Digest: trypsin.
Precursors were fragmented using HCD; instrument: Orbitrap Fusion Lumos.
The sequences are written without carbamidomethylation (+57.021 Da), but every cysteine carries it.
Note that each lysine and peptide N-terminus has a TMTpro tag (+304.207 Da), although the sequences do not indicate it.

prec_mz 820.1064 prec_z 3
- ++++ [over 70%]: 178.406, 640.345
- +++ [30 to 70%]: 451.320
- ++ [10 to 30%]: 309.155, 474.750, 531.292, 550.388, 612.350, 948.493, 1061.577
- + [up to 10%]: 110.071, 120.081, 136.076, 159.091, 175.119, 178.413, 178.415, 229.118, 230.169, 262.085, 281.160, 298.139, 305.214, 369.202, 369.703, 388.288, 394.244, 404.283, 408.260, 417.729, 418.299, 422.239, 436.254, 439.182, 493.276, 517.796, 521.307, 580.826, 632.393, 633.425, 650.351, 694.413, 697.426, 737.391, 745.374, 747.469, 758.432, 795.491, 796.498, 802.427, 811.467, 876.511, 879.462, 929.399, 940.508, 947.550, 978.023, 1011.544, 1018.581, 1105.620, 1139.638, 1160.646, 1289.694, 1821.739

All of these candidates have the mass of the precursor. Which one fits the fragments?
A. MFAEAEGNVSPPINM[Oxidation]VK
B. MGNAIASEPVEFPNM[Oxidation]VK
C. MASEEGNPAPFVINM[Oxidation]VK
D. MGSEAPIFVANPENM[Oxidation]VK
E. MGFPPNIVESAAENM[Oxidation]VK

E; MGFPPNIVESAAENM[Oxidation]VK. Matching b and y ions: 5 for A, 6 for B, 5 for C, 7 for D and 14 for E.

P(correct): 99%
Interpreted peaks:
y1 +K 451.320
y2 +V 550.388
y3 +M[Oxidation] 697.426
y4 +N 811.467
y5 +E 940.508
y6 +A 1011.544
b1 +M 436.254
b2 +G 493.276
b3 +F 640.345
b4 +P 737.391
b6 +PN 948.493
b7 +I 1061.577
b8 +V 1160.646
b9 +E 1289.694
y3-64 633.425
y4-64 747.469
y5-64 876.511
y6-64 947.550
y7-64 1018.581
y8-64 1105.620
a1 408.260
a3 612.350
internal VE 229.118
internal NM[Oxidation] 262.085
internal PPN 309.155
internal PPNI 422.239
internal PPNIV 521.307
internal PPNIVE 650.351
immonium F 120.081
tag ion 305.214